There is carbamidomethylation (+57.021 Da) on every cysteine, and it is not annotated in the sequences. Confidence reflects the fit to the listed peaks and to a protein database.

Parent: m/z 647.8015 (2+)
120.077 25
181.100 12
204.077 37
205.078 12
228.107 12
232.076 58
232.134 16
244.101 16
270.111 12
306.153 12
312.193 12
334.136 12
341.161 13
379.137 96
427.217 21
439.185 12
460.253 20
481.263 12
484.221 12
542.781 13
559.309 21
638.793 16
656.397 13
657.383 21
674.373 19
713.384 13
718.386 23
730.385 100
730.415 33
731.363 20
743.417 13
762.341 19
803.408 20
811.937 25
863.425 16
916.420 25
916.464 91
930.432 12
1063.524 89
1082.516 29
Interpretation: CAFWGNVEVGR
Estimated probability: 99%
PTMs: only the fixed ones; Error: -3.1 ppm; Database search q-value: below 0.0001; From protein: NADPH:adrenodoxin oxidoreductase, mitochondrial (FDXR, P22570); Residues: 105-115; Protein's organism: Homo sapiens; Order not shown by the fragments: C1-A2, G5-N6, E8-R11
Peak identities:
y4+	460.253
y5+	559.309
y7+	730.385
y8+	916.464
y9+	1063.524
b2+	232.076
b3+	379.137
a2+	204.077
precursor-H2O++	638.793

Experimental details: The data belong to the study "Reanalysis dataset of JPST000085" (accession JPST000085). In terms of species, the sample is from Homo sapiens. Deep single-shot proteome profiling of a human induced pluripotent stem cell line using a two-meter monolithic silica C18 capillary column without prefractionation. There are no experimental groups; runs appear to be repeated analyses of three samples. Recorded for this sample: strain: 585A1 induced pluripotent stem cell line; material: cells. The enzyme used for digestion was trypsin. What were the spectra measured on? TripleTOF 5600.